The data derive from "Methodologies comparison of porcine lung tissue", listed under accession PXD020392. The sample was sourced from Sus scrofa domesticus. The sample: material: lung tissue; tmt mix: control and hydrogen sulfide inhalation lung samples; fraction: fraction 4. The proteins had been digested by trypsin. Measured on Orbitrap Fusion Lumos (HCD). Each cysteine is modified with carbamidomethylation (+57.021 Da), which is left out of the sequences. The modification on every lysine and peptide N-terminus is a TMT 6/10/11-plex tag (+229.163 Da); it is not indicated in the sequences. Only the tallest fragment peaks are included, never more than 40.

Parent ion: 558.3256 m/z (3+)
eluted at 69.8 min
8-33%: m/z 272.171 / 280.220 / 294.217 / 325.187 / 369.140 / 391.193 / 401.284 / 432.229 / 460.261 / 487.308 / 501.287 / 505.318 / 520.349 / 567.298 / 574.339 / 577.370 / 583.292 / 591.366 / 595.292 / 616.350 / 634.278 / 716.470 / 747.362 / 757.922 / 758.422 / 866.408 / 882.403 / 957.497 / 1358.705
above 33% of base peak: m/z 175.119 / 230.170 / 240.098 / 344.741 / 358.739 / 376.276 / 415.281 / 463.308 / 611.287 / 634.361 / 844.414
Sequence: KEIPLNESER - confident, 99%
Modified residues: only the fixed ones
Molecular formula: C67[13C]8H127N17[15N]2O23
Monoisotopic mass: 1671.9561 Da
Mass error: -0.7 ppm
Matched intensity: 42%
Cleavages seen: 8 of 9
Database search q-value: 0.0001
Protein: Golgin B1 (GOLGB1, A0A0B8RVV9)
Protein's organism: Sus scrofa
Neutral mass: 1671.955 Da
Residues whose order the peaks leave open: S8-E9
Identified fragments: 175.119 is y1 | 391.193 is y3 | 634.278 is y5 | 747.362 is y6 | 844.414 is y7 | 957.497 is y8 | 294.217 is b1(2+) | 716.470 is b2 | 358.739 is b2(2+) | 415.281 is b3(2+) | 520.349 is b5(2+) | 577.370 is b6(2+) | 325.187 is internal PLN | 230.170 is whole tag